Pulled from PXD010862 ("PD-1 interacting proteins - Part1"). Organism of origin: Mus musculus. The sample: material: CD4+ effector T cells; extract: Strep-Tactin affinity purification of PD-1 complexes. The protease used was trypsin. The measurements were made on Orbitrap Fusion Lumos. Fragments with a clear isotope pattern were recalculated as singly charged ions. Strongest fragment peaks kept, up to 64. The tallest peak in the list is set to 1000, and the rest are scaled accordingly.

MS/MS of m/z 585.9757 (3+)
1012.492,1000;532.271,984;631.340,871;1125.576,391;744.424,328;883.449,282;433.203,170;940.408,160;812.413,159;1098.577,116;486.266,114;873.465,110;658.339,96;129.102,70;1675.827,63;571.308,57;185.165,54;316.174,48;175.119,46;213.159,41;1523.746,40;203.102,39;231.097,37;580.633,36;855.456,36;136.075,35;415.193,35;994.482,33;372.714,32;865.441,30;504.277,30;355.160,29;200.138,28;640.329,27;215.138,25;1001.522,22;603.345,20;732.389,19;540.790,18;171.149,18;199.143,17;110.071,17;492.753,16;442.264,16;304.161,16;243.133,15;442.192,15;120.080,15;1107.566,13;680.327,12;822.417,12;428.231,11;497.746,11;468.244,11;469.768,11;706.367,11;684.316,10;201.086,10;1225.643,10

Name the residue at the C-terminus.
Arginine [R].

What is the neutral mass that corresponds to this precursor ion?
1754.905 Da, the result of (m/z minus 1.00728) times 3.

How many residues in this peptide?
Its length is 16 residues.

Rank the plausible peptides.
AKIEESPGAELVVT[+27.9949]ER
Match probability: 0.85

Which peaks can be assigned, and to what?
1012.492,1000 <b10>;532.271,984 <y4>;631.340,871 <y5>;1125.576,391 <b11>;744.424,328 <y6>;883.449,282 <b9>;433.203,170 <y3>;940.408,160 <?>;812.413,159 <b8>;1098.577,116 <y10>;486.266,114 <?>;873.465,110 <y7>;658.339,96 <b6>;129.102,70 <?>;1675.827,63 <?>;571.308,57 <b5>;185.165,54 <internal LV-CO>;316.174,48 <y5++>;175.119,46 <y1>;213.159,41 <internal LV>;1523.746,40 <?>;203.102,39 <?>;231.097,37 <?>;580.633,36 <?>;855.456,36 <y7-H2O>;136.075,35 <?>;415.193,35 <y3-H2O>;994.482,33 <b10-H2O>;372.714,32 <y6++>;865.441,30 <b9-H2O>;504.277,30 <?>;355.160,29 <internal PGAE>;200.138,28 <b2>;640.329,27 <b6-H2O>;215.138,25 <internal IE-CO>;1001.522,22 <y9>;603.345,20 <?>;732.389,19 <?>;540.790,18 <y10-H2O++>;171.149,18 <internal VV-CO>;199.143,17 <internal VV>;110.071,17 <?>;492.753,16 <y9-NH3++>;442.264,16 <b4>;304.161,16 <y2>;243.133,15 <internal IE>;442.192,15 <?>;120.080,15 <?>;1107.566,13 <b11-H2O>;680.327,12 <?>;822.417,12 <?>;428.231,11 <y7-H2O++>;497.746,11 <b10-H2O++>;468.244,11 <internal PGAEL>;469.768,11 <?>;706.367,11 <?>;684.316,10 <?>;201.086,10 <internal AE>;1225.643,10 <?>